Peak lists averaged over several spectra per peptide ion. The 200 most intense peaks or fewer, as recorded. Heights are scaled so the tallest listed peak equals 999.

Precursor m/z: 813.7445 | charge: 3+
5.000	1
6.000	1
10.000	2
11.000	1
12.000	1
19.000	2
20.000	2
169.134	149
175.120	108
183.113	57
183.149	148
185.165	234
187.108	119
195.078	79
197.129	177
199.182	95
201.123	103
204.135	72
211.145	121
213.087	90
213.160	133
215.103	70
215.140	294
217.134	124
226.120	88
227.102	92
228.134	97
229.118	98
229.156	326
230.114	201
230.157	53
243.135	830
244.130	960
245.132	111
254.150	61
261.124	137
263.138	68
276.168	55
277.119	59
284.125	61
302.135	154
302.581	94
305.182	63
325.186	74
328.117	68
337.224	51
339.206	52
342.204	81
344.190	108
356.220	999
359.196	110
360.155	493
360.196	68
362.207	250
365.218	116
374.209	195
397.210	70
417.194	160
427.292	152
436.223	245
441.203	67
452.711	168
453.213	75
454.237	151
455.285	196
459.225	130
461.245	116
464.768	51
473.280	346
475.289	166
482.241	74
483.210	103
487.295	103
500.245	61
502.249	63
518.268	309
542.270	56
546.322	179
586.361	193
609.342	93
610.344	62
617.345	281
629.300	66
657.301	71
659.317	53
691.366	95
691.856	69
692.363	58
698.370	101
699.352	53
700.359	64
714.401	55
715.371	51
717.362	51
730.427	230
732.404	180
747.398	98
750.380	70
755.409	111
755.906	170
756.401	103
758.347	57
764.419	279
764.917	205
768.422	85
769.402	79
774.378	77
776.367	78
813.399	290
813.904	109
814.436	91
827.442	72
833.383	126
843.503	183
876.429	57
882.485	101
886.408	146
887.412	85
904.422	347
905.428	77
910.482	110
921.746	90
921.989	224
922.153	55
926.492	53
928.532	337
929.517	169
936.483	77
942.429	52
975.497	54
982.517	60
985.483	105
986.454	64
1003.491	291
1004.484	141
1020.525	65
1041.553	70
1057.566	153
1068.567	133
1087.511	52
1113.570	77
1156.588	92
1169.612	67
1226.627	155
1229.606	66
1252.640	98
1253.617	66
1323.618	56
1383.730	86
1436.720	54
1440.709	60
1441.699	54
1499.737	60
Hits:
#1 TQGAAAFEGAVIAY[Dioxidation]EPVWAIGTGK (prob. 99%)
Formula: C111H167N27O35
Calculated mass: 2438.2118 Da
From protein: Triosephosphate isomerase (tpiA, P0A858)
Protein positions: 153-176
Organism: Escherichia coli
Order taken from the database: G3-A4, F7-E8, I12-A13, P16-V17, G23-K24
Fragment annotation: y2-NH3 (187.108), y2 (204.135), b2-NH3 (213.087), internal GAV (228.134), b2 (230.114), y3 (305.182), y4-H2O (344.190), y4 (362.207), y9++ (464.768), y5 (475.289), b6-H2O (482.241), b6-NH3 (483.210), b6 (500.245), y6 (546.322), b7-H2O (629.300), y7-H2O (714.401), y7-NH3 (715.371), y7 (732.404), b8-H2O (758.347), y14++ (768.422), b8 (776.367), b9 (833.383), a10 (876.429), b10-H2O (886.408), b10-H2O isotope (887.412), b10 (904.422), b10 isotope (905.428), y9 (928.532), a11 (975.497), b11-H2O (985.483), b11-NH3 (986.454), b11 (1003.491), b11 isotope (1004.484), y20++ (1041.553), y10 (1057.566), y21-NH3++ (1068.567), y23++ (1169.612), y11 (1252.640), y13 (1436.720)

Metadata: The analysed material came from Escherichia coli. Fragmented by HCD.